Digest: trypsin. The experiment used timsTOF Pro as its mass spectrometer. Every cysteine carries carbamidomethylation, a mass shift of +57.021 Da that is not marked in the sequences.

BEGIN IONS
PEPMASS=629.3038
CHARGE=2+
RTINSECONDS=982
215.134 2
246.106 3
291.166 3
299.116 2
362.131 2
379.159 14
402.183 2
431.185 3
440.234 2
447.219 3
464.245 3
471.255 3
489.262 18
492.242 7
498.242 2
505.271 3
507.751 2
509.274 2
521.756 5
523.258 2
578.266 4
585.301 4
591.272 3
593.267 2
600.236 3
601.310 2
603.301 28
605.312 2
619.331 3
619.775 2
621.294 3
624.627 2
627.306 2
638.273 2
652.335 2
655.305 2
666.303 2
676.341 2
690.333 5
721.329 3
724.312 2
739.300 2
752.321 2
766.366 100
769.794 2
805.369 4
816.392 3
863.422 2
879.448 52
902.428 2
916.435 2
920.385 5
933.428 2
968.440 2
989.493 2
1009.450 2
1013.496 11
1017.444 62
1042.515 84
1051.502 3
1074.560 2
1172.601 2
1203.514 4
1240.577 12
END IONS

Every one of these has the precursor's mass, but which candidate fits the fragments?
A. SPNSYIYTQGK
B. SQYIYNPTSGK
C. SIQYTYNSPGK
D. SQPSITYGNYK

B, i.e. SQYIYNPTSGK.

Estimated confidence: 0.99
Annotation:
291.166,y3
489.262,y5
603.301,y6
766.366,y7
879.448,y8
440.234,y8^2
1042.515,y9
521.756,y9^2
379.159,b3
492.242,b4
655.305,b5
471.255,y5-18
585.301,y6-18
362.131,b3-17
638.273,b5-17
752.321,b6-17
464.245,a4
627.306,a5
246.106,internal-TSG